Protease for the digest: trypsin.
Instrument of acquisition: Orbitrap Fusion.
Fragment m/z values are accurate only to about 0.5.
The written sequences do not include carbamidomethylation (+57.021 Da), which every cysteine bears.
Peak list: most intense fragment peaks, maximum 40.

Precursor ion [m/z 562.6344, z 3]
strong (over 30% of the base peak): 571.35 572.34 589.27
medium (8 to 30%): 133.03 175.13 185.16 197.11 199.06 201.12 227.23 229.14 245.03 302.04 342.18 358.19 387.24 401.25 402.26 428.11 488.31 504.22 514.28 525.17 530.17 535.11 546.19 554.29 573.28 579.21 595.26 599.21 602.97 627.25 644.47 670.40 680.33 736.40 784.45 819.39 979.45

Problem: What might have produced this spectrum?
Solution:
1. ILDEGMAGDNVGLLLR, probability 0.99

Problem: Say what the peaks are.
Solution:
571.35  y5
572.34  y5+i
514.28  y4 or y10^2
401.25  y3
227.23  b2
175.13  y1
342.18  b3
199.06  a2
784.45  y7
670.40  y6
201.12  y3^2
554.29  y5-NH3

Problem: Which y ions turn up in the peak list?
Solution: y1, y3, y5, y6 and y7.

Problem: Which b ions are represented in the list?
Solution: b2 and b3.